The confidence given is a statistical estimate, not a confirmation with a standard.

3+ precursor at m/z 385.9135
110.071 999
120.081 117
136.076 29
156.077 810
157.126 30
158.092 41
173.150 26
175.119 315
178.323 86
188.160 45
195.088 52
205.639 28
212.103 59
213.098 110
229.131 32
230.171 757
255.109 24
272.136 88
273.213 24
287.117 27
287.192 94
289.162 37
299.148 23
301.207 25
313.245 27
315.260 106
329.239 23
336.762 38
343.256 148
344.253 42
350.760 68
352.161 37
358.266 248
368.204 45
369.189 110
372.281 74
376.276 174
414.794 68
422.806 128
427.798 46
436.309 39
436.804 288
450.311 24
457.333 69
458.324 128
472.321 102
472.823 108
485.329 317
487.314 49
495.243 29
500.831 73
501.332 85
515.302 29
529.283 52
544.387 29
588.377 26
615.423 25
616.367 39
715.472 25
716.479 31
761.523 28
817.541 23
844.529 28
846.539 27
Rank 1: [TMT6plex]-LK[TMT6plex]ATAGH (0.90)
Elemental formula: C46[13C]8H92N12[15N]2O13
Intensity explained: 54%
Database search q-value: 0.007
Source protein: Etoposide-induced protein 2.4 homolog (EI24, O14681)
Protein positions: 334-340
Organism: Homo sapiens
Observed mass: 1154.719 Da
Residues the ladder does not order: A3-T4
Explained peaks: 110.071 immonium H, 156.077 y1+, 195.088 y2-H2O+, 213.098 y2+, 230.171 tag ion, 315.260 a1+, 343.256 b1+, 350.760 b2++, 427.798 b4-H2O++, 436.804 b4++, 472.321 b5++, 472.823 b5++ M+1, 500.831 b6++, 501.332 b6++ M+1

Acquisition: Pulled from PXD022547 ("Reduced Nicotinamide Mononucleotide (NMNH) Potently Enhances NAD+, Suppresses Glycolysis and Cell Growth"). The sample was obtained from Homo sapiens. Sample details: material: cultured cells. The protease here was trypsin. Instrument = Orbitrap Fusion Lumos; fragmentation = HCD.